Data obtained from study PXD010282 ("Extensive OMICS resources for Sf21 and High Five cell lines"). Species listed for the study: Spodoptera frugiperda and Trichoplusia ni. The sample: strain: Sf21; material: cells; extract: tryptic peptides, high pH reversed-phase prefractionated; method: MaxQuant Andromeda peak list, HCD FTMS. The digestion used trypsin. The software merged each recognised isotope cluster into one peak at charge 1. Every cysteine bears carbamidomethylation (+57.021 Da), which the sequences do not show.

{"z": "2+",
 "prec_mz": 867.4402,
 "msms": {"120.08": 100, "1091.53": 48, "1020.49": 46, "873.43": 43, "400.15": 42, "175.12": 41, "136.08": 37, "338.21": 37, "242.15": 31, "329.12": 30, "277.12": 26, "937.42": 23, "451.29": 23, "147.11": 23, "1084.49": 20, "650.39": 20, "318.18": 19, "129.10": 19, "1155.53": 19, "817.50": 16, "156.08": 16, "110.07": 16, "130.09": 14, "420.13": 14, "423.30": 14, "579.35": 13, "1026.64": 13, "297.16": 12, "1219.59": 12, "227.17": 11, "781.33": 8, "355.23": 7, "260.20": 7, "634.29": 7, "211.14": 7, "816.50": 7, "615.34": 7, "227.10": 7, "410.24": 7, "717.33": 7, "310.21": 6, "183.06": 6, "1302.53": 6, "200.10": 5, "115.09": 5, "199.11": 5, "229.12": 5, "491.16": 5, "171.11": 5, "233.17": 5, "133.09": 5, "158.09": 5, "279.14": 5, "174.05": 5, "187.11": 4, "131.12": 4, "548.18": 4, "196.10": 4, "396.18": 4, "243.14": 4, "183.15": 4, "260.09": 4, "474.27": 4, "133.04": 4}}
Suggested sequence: [-17.0265]-QLLLQAFGVM[+15.9949]CGLER [very high]
Molecular formula: C76H124N20O22S2
Calculated monoisotopic mass: 1732.8640 Da
Precursor error: +1.0 ppm
Bond coverage: 9 of 14
Measured neutral mass: 1732.866 Da
Explained peaks:
- Imm-F, 120.08
- Imm-C(cam), 133.04
- y1-17, 158.09
- y1, 175.12
- a3, 310.21
- b3, 338.21
- internal LLQ, 355.23
- a4, 423.30
- b4, 451.29
- y4, 474.27
- b5, 579.35
- y5, 634.29
- b6, 650.39
- y6-64, 717.33
- y6, 781.33
- y8-64, 873.43
- y8, 937.42
- y9-64, 1020.49
- y9, 1084.49
- y10-64, 1091.53
- y10, 1155.53
- y11-64, 1219.59